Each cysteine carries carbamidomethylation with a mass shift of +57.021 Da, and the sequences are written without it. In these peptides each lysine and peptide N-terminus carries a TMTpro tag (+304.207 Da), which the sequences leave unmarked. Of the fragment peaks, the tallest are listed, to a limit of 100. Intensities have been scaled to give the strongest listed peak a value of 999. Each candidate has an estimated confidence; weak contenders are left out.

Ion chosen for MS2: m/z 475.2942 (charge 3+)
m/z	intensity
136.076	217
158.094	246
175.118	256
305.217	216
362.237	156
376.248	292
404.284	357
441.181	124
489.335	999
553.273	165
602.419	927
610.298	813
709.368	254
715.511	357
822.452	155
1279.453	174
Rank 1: ALILVGGYGTR (prob. 0.99)
Elemental formula: C59[13C]7H111N15[15N]2O17
Monoisotopic mass: 1422.8519 Da
Bond coverage: 7 of 10
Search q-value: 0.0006
Protein: Mannose-1-phosphate guanylyltransferase catalytic subunit beta (Gmppb, Q8BTZ7)
Residues: 3-13
Taxon: Mus musculus
Observed mass: 1422.861 Da
Peak annotations:
* 136.076 = imm(Y)
* 158.094 = y1-NH3
* 175.118 = y1
* 305.217 = tag ion
* 376.248 = b1
* 489.335 = b2
* 553.273 = y5
* 602.419 = b3
* 610.298 = y6
* 709.368 = y7
* 715.511 = b4
* 822.452 = y8

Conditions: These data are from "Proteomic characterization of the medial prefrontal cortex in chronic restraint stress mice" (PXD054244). The sample was taken from Mus musculus. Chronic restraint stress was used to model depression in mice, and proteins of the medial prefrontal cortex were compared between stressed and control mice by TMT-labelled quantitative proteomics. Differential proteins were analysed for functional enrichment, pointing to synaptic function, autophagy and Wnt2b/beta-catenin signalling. Experimental condition: material: medial prefrontal cortex. Protease for the digest: trypsin. Mass spectrometer: Orbitrap Fusion Lumos.